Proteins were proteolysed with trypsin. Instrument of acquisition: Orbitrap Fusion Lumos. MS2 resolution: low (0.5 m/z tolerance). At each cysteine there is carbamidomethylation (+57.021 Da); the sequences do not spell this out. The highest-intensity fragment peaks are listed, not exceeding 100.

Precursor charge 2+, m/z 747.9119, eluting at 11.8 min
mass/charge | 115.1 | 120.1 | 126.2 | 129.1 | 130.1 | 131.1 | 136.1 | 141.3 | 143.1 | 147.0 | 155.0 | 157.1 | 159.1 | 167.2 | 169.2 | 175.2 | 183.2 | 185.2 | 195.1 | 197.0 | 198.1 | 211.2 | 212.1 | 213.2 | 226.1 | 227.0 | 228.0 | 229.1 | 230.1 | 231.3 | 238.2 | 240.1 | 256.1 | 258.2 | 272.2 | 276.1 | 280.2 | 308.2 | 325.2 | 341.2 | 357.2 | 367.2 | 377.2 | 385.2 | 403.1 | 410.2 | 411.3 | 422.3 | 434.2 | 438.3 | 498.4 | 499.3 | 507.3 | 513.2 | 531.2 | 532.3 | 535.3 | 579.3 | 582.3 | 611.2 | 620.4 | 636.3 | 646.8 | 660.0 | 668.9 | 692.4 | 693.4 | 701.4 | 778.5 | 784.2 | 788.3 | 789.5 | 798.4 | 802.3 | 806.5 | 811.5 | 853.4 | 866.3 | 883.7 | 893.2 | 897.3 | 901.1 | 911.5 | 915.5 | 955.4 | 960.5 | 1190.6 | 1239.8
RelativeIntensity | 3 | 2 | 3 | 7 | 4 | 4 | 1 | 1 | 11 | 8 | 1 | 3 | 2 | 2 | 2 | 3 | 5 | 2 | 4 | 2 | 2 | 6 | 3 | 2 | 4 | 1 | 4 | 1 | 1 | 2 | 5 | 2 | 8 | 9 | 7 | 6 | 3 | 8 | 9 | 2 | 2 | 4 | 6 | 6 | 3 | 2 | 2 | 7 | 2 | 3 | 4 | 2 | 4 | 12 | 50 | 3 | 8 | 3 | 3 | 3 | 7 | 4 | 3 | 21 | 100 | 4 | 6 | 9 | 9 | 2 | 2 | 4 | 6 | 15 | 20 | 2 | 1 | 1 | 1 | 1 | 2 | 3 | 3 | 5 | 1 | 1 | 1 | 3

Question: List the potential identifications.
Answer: SAPPLNLTGLPGTEK
P(correct): 0.99

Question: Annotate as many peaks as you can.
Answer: y(1)-18 129.1 | a(2) 131.1 | y(1) 147.0 | b(2) 159.1 | a(3) 228.0 | b(3)-18 238.2 | b(3) 256.1 | y(2)-18 258.2 | y(2) 276.1 | a(4) 325.2 | y(3) 377.2 | y(4) 434.2 | y(5)-18 513.2 | y(5) 531.2 | y(5) iso1 532.3 | y(12)(2+) 620.4 | y(13)-18(2+) 660.0 | y(13)(2+) 668.9 | b(7) 693.4 | y(7) 701.4 | y(8) 802.3 | y(9) 915.5 | y(12) 1239.8

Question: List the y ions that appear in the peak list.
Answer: y1, y2, y3, y4, y5, y7, y8, y9, y12 and y13.

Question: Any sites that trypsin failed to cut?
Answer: Count: 0.